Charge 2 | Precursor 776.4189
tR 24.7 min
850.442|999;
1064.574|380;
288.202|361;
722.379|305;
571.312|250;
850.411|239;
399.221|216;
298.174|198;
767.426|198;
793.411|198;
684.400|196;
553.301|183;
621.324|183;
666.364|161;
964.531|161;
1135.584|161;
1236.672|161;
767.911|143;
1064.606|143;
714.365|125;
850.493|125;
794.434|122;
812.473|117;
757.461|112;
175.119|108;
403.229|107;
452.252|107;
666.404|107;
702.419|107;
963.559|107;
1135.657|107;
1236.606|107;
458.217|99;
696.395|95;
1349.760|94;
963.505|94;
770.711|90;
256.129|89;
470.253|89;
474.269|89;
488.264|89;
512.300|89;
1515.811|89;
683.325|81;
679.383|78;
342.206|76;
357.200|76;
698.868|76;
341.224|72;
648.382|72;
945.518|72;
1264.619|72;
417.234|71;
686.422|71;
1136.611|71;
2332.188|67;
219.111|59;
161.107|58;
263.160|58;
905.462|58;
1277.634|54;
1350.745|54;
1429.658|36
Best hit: TTITATLGATFADLR (0.99)
Elemental formula: C68H114N18O23
Calculated monoisotopic mass: 1550.8304 Da
Mass error: -4.6 ppm
Matched intensity: 62%
Measured neutral mass: 1550.823 Da
Stretches of unproven order: none
Ion assignments: y1 175.119; y2 288.202; y3 403.229; y4 474.269; y5 621.324; y6 722.379; y7 793.411; y8 850.442; y9 963.505; y10 1064.574; y11 1135.584; y12 1236.672; y13 1349.760; b4 417.234; b5 488.264; b7 702.419; b13 1264.619; y9-H2O 945.518; y13-H2O(2+) 666.364; b3-H2O 298.174; b4-H2O 399.221; b5-H2O 470.253; b6-H2O 571.312; b7-H2O 684.400; b9-H2O 812.473; precursor-H2O(2+) 767.426; precursor-NH3(2+) 767.911; FA internal 219.111; y13 isotope 1350.745

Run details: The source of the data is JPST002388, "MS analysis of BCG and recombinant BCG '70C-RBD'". The sample: organism: Mycobacterium bovis BCG; medium: Sauton medium; extract: SDS-PAGE gel band, in-gel trypsin digest. Digestion enzyme: trypsin. Mass spectrometer: TripleTOF 5600.